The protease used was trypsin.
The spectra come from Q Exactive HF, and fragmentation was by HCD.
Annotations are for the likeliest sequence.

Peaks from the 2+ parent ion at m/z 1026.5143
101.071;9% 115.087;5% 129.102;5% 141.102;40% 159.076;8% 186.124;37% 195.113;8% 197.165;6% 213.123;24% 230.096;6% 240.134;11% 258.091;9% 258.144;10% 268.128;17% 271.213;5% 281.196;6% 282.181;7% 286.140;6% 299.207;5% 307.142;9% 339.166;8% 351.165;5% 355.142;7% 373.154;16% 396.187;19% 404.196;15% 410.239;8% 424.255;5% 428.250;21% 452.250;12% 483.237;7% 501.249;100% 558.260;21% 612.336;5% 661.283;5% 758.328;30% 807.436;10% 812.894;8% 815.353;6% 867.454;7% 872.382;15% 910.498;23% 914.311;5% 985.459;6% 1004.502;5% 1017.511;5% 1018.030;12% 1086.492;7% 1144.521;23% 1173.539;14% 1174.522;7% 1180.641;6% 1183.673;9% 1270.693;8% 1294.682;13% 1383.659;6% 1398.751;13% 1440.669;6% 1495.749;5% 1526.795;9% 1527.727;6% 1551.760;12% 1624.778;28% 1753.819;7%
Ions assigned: 307.142 (y2 +C(+57.02)K), 404.196 (y3 +P), 501.249 (y4 +P), 661.283 (y5 +C(+57.02)), 758.328 (y6 +P), 872.382 (y7 +N), 985.459 (y8 +I), 1086.492 (y9 +T), 1173.539 (y10 +S), 1383.659 (y12 +PI), 1527.727 (y14 +SG), 1624.778 (y15 +P), 812.894 (y15++), 1753.819 (y16 +E), 186.124 (b1 +(+57.02)-K), 299.207 (b2 +L), 428.250 (b3 +E), 612.336 (b5 +PS), 1180.641 (b11), 1294.682 (b12 +N), 1551.760 (b14 +PC(+57.02)), 129.102 (y1-H2O), 483.237 (y4-H2O), 281.196 (b2-H2O), 282.181 (b2-NH3), 410.239 (b3-H2O), 271.213 (a2), 1017.511 (prec-H2O++), 195.113 (int PP), 230.096 (int PC(+57.02)-CO), 258.091 (int PC(+57.02)), 339.166 (int PSGP), 355.142 (int PC(+57.02)P), 452.250 (int PSGPI)
Likeliest peptide: (+57.02)-KLEPSGPISTINPC(+57.02)PPC(+57.02)K 75%; K(+57.02)LEPSGPISTINPC(+57.02)PPC(+57.02)K 10%
Measured neutral mass: 2051.014 Da